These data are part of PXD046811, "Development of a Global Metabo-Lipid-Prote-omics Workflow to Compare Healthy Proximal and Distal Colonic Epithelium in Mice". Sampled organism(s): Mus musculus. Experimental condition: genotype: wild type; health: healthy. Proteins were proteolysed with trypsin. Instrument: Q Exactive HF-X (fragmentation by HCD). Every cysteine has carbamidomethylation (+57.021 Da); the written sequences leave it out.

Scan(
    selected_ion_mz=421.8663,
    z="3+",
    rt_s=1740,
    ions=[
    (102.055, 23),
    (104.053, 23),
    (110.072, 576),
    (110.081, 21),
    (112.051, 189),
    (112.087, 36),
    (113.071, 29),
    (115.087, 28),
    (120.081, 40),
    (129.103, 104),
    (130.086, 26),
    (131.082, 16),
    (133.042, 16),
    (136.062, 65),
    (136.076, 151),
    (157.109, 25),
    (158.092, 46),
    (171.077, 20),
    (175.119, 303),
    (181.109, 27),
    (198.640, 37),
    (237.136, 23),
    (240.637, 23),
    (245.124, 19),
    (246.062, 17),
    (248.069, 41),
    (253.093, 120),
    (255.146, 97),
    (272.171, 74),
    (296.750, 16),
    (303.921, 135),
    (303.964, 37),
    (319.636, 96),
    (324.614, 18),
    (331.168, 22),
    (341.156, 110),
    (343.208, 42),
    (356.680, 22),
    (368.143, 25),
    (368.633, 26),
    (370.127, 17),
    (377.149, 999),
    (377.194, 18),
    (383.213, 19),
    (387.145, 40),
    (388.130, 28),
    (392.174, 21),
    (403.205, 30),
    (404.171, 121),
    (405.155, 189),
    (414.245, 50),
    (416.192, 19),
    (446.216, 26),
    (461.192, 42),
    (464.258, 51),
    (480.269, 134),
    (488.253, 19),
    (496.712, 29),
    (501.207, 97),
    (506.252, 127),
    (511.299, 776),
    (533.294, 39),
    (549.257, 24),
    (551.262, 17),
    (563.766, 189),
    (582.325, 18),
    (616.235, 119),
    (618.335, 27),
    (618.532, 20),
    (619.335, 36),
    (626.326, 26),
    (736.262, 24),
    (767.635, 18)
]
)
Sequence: HDNRDDPAAPR
Conf.: secure
Runners-up: nothing close
Chemical formula: C50H78N20O19
Calculated monoisotopic mass: 1262.5752 Da
Precursor mass error: +1.5 ppm
Cleavages seen: 8 of 10
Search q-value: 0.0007
Organism: Mus musculus
Termini: one end was not made by the enzyme
Order taken from the database: N3-D5
Peak identities: b6++ at 377.149, y5 at 511.299, immonium H at 110.072, y1 at 175.119, y10++ at 563.766, y9++ at 506.252, b2 at 253.093, y2-NH3 at 255.146, DNRD internal at 501.207, b5++ at 319.636, y2 at 272.171, y4 at 414.245, y1-NH3 at 158.092, b8++ at 461.192, y3 at 343.208, immonium R-NH3 at 112.087, b9++ at 496.712, b6-NH3++ at 368.633, y6 at 626.326, b6-H2O++ at 368.143, y1-H2O at 157.109, b6-NH3 at 736.262, precursor-NH3+++ at 416.192